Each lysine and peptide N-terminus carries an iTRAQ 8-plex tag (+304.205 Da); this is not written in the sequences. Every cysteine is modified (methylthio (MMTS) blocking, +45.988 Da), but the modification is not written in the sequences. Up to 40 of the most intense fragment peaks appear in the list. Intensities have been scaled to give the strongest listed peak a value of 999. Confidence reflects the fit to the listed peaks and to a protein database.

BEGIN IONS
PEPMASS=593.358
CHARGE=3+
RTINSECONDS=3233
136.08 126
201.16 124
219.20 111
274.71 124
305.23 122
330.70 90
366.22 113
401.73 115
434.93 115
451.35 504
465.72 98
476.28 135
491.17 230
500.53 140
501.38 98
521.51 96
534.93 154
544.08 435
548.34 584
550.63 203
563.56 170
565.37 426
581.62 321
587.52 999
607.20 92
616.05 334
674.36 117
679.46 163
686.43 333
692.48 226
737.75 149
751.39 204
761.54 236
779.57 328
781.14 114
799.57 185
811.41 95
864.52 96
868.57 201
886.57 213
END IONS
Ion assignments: 274.71 y2^2, 434.93 b6-H2O^2, 451.35 y1, 476.28 b2, 500.53 b7^2, 534.93 b8-H2O^2, 544.08 b8^2, 548.34 y2, 563.56 b9-H2O^2, 587.52 prec-H2O^3, 616.05 b10^2, 686.43 b4, 692.48 y4, 761.54 y5-H2O, 779.57 y5, 799.57 b5, 868.57 b6-H2O, 886.57 b6
Best candidate: NGPLLSLSGSPK - firm
Calculated monoisotopic mass: 1777.0559 Da
Share of listed intensity explained: 62%
Bond coverage: 8 of 11
Residues whose order the peaks leave open: N1-G2, P3-L4, G9-S10

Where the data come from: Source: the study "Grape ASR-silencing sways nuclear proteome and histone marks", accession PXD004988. The analysed material came from Vitis vinifera. Experimental condition: strain: 41B embryogenic cell line; material: nuclei of embryogenic suspension cells; medium: half-strength MS medium with glycerol, maltose and naphthoxyacetic acid; extract: NaCl fraction (nucleosolic proteins); itraq mix: wild type (4 channels) and VvMSA-RNAi (4 channels). The digest was prepared with trypsin. Instrument | LTQ Orbitrap Velos. Expect fragment mass errors of up to 0.5 m/z.